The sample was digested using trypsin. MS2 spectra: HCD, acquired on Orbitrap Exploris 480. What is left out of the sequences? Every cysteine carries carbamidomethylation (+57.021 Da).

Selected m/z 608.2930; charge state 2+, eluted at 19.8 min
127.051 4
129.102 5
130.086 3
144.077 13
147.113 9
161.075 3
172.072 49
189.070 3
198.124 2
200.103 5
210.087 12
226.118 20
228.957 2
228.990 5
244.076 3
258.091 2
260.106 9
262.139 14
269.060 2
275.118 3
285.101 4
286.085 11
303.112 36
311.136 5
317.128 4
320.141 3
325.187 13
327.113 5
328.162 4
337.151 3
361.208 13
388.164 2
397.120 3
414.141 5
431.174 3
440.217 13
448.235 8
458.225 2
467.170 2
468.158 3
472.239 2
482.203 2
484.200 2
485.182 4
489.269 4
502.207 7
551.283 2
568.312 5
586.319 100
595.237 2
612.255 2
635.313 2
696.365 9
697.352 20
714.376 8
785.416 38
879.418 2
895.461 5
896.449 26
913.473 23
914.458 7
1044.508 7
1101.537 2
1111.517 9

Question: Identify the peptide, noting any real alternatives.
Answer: NGMQAQPQVDK
Confidence: confident
Competing matches: none close

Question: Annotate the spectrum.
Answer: 129.102: y1-H2O | 130.086: y1-NH3 | 144.077: a2 | 147.113: y1 | 161.075: int GM-CO | 172.072: b2 | 189.070: int GM | 198.124: int QP-CO | 200.103: int QA | 226.118: int QP | 260.106: int MQ | 262.139: y2 | 275.118: a3 | 285.101: b3-H2O | 286.085: b3-NH3 | 303.112: b3 | 317.128: int GMQ | 325.187: int PQV | 328.162: int QAQ | 361.208: y3 | 388.164: int GMQA | 414.141: b4-NH3 | 431.174: b4 | 440.217: int PQVD | 448.235: y8-H2O^2 | 472.239: y4-NH3 | 484.200: b5-H2O | 485.182: b5-NH3 | 489.269: y4 | 502.207: b5 | 568.312: y5-H2O | 586.319: y5 | 612.255: b6-H2O | 696.365: y6-H2O | 697.352: y6-NH3 | 714.376: y6 | 785.416: y7 | 895.461: y8-H2O | 896.449: y8-NH3 | 913.473: y8 | 1044.508: y9 | 1101.537: y10

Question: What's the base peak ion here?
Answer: m/z 586.319 is y5: the last 5 residues (PQVDK), charge 1+.

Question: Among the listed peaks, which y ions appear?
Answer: y1, y2, y3, y4, y5, y6, y7, y8, y9 and y10.

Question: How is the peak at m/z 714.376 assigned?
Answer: m/z: 714.376 | Ion: y6 | Description: the last 6 residues (QPQVDK), charge 1+